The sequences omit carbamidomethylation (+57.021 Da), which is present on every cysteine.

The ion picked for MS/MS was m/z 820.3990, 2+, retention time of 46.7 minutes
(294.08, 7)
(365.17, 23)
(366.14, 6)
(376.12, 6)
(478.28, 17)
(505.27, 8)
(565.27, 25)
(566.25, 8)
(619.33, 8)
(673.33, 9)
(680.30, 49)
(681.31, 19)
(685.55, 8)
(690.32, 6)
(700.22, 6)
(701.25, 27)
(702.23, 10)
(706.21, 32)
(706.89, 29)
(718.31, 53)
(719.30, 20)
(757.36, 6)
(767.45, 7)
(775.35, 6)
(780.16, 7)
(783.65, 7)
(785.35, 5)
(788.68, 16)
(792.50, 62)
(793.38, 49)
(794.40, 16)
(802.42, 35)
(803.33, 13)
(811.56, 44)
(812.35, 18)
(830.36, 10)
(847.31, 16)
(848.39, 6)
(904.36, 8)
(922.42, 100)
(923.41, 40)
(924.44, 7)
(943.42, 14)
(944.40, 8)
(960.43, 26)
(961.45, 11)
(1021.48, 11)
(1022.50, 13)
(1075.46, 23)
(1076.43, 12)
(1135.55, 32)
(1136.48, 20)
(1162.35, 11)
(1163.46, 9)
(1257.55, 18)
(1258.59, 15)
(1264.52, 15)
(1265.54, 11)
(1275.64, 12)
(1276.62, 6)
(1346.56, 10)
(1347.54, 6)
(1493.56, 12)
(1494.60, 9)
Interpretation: DLFENVELDSIAM[Oxidation]K (near certain)
Mods: oxidation on M13
Chemical formula: C71H114N16O26S
Calculated mass: 1638.7811 Da
Precursor error: +1.4 ppm
Backbone bonds with an ion: 12 of 13
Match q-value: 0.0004
Observed mass: 1638.783 Da
Peptide ends: one end was not made by the enzyme
Order taken from the database: D1-L2
What each peak is:
y2 +M[Oxidation]K 294.08
y3 +A 365.17
y4 +I 478.28
y5 +S 565.27
y6 +D 680.30
y7 +L 793.38
y8 +E 922.42
y9 +V 1021.48
y10 +N 1135.55
y11 +E 1264.52
y12++ +F 706.21
b3 +DLF 376.12
b4 +E 505.27
b5 +N 619.33
b6 +V 718.31
b7 +E 847.31
b8 +L 960.43
b9 +D 1075.46
b10 +S 1162.35
b11 +I 1275.64
b12 +A 1346.56
b13 +M[Oxidation] 1493.56
y7-H2O 775.35
y8-H2O 904.36
b6-H2O 700.22
b6-NH3 701.25
b7-NH3 830.36
b8-NH3 943.42
b11-H2O 1257.55
a6 690.32
p-H2O++ 811.56
y3 13C 366.14
y5 13C 566.25
y6 13C 681.31
b6-NH3 13C 702.23
b6 13C 719.30
y7 13C 794.40
b7 13C 848.39
y8 13C 923.41
b8-NH3 13C 944.40
b8 13C 961.45
b9 13C 1076.43
y10 13C 1136.48
b10 13C 1163.46
y11 13C 1265.54
b11 13C 1276.62
b12 13C 1347.54
b13 13C 1494.60

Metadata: Sample conditions: run type: standard; material: synthetic tryptic peptide pool. The mass spectrometer used was Orbitrap Fusion ETD, with CID as the fragmentation method. Expect fragment mass errors of up to 0.5 m/z. Material: synthetic peptides.